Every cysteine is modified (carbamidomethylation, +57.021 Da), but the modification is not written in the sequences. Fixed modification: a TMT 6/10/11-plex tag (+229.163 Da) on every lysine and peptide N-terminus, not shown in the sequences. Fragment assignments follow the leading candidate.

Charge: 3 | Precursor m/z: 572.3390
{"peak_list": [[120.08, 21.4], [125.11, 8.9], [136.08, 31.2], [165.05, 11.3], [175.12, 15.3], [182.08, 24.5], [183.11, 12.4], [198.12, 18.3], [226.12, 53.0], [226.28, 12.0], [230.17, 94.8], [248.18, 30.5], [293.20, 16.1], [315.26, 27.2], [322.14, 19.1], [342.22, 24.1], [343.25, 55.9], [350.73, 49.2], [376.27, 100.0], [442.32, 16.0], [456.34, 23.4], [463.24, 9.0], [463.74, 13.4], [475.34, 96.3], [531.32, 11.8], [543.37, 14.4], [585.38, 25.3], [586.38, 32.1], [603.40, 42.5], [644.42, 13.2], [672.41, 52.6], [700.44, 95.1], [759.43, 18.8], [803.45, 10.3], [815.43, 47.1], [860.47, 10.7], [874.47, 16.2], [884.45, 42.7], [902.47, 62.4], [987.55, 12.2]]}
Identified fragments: 376.27 y1 +K, 475.34 y2 +V, 603.40 y3 +Q, 350.73 y4^2 +P, 343.25 b1 +I, 456.34 b2 +L, 585.38 b3 +E, 815.43 b5 +DN(deam), 902.47 b6 +S, 586.38 y3-NH3, 342.22 y4-NH3^2, 884.45 b6-H2O, 315.26 a1, 874.47 a6, 198.12 int PQ-CO, 226.12 int PQ, 230.17 tag ion
Rank 1: ILEDN(deam)SIPQVK
Probability correct: 0.98
Molecular formula: C71[13C]8H133N15[15N]2O24 | Calculated mass: 1713.9918 Da | Precursor mass error: +1.9 ppm | Source protein: Pyruvate dehydrogenase E1 component subunit beta, mitochondrial (PDHB, P11177) | Protein positions: 337-347 | Species: Homo sapiens

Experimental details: organism=Homo sapiens. Digested with trypsin. For these measurements the instrument was Orbitrap Fusion and fragmentation was done by HCD.